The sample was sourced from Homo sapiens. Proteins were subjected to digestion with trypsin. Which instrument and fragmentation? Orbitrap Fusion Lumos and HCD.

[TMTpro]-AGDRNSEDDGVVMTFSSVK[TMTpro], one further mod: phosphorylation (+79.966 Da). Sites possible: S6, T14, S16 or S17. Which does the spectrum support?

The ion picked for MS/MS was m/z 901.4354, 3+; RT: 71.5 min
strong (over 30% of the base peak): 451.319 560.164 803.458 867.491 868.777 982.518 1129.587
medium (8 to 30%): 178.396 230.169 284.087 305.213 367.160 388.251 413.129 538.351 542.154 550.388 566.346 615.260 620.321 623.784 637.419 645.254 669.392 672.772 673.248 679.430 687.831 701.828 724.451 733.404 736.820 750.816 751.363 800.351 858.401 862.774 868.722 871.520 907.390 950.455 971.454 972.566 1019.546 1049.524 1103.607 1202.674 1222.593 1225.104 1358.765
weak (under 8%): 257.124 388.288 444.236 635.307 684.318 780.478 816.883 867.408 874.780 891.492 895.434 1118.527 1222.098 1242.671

The modification is assigned to S6: [TMTpro]-AGDRNS[Phospho]EDDGVVMTFSSVK[TMTpro]. S6, not T14, is consistent with b11 2+ at 750.816, b12 2+ at 800.351 and y6 at 972.566. Ion(s) y4 at 724.451, b12 2+ at 800.351 and y6 at 972.566: match for S6, no match for S16. What is seen for y4 at 724.451, b12 2+ at 800.351 and y6 at 972.566 fits S6 and does not fit S17.

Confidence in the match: 99%
Marked peaks: 305.213 -> cleaved tag | 444.236 -> b6-H3PO4 2+ | 451.319 -> y1 | 550.388 -> y2 | 615.260 -> b8 2+ | 623.784 -> b9-H3PO4 2+ | 637.419 -> y3 | 672.772 -> b9 2+ | 701.828 -> b11-H3PO4 2+ | 724.451 -> y4 | 750.816 -> b11 2+ | 751.363 -> b12-H3PO4 2+ | 800.351 -> b12 2+ | 816.883 -> b13-H3PO4 2+ | 867.408 -> b14-H3PO4 2+ | 868.777 -> parent-H3PO4 3+ | 871.520 -> y5 | 895.434 -> parent-H2O 3+ | 907.390 -> b14-H2O 2+ | 972.566 -> y6 | 1103.607 -> y7 | 1202.674 -> y8 | 1358.765 -> y10